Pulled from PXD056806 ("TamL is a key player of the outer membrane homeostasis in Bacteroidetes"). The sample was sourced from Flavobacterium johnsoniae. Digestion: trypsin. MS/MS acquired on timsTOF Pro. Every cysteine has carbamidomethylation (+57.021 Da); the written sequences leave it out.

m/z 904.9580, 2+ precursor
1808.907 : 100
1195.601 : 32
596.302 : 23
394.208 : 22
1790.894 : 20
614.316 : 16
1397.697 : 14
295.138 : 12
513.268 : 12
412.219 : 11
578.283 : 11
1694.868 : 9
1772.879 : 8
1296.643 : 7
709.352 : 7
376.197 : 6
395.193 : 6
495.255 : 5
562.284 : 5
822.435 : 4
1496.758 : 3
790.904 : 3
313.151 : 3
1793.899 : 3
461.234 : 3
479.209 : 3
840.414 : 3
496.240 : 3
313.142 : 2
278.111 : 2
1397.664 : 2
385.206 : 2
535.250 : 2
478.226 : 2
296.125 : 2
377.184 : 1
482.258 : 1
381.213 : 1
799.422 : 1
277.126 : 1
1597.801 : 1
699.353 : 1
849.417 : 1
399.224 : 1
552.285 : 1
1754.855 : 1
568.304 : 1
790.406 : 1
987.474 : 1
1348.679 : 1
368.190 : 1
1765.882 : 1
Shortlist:
1. NPTVTTPEFLFTNAEK	99%
Mass error: +1.2 ppm
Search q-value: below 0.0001
From protein: RagB/SusD domain protein (Fjoh_0404, A5FMX2)
Protein positions: 31-46
Measured neutral mass: 1807.901 Da
Order not shown by the fragments: P7-E8, N13-K16
Explained peaks: 295.138 [b3-H2O] | 296.125 [b3-NH3] | 313.151 [b3] | 394.208 [b4-H2O] | 395.193 [b4-NH3] | 399.224 [internal PTVT] | 412.219 [b4] | 461.234 [y4] | 495.255 [b5-H2O] | 496.240 [b5-NH3] | 513.268 [b5] | 562.284 [y5] | 596.302 [b6-H2O] | 614.316 [b6] | 699.353 [y12++] | 709.352 [y6] | 790.406 [y14-H2O++] | 790.904 [y14-NH3++] | 822.435 [y7] | 840.414 [b8] | 987.474 [b9] | 1195.601 [y10] | 1296.643 [y11] | 1348.679 [b12] | 1397.697 [y12] | 1496.758 [y13] | 1597.801 [y14] | 1694.868 [y15] | 1808.907 [parent]